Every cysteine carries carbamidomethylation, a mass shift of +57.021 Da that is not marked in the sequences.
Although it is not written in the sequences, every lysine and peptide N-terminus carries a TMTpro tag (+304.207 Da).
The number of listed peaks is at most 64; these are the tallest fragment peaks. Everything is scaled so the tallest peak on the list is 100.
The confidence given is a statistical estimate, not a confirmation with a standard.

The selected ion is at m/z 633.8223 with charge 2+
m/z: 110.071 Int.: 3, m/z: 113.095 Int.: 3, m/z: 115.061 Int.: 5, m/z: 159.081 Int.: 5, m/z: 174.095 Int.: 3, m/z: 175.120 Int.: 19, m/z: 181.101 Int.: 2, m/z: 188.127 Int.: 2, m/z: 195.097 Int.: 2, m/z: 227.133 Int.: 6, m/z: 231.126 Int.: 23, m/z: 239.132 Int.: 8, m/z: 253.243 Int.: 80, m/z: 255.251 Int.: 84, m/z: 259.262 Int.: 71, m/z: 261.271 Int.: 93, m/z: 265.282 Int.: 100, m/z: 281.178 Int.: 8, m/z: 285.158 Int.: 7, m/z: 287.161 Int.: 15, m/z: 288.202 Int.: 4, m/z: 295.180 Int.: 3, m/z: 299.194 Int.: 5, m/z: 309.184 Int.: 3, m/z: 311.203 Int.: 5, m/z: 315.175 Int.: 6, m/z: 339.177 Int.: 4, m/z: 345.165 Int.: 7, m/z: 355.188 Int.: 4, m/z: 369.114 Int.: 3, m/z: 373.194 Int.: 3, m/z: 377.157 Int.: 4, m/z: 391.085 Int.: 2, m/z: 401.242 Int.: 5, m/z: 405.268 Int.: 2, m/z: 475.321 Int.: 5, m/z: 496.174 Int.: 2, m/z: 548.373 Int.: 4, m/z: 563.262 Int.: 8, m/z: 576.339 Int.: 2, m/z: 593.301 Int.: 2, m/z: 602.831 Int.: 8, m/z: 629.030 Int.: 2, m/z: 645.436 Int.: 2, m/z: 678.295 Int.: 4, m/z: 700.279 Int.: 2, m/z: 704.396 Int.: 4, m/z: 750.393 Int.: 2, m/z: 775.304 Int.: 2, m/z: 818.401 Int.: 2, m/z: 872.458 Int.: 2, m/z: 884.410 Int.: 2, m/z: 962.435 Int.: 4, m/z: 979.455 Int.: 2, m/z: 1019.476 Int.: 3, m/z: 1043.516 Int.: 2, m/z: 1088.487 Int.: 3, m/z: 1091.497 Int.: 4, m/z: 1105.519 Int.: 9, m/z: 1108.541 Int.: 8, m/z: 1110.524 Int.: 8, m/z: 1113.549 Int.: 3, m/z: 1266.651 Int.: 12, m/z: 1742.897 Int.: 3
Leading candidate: AVNDCDIR
ID confidence: 65%
Close rivals: something else (35%)
Precursor neutral mass: 1265.630 Da
Peak annotations:
175.120  y1+
1266.651  precursor+
563.262  y4+
475.321  b2+
288.202  y2+
704.396  b4+
678.295  y5+
962.435  b6-NH3+
979.455  b6+
775.304  y6-NH3+

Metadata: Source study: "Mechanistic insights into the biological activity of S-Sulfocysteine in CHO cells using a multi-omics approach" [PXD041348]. The sample was obtained from Cricetulus griseus. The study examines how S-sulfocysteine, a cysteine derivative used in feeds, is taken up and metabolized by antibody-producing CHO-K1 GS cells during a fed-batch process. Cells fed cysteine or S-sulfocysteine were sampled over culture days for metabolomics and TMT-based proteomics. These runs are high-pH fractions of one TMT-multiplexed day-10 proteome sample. Sample conditions: run type: fraction series; strain: CHO-K1 GS; material: cells; extract: tryptic peptides, high pH reversed-phase fraction; fraction: fraction 1. Proteins were subjected to digestion with trypsin. The mass spectrometer was timsTOF Pro.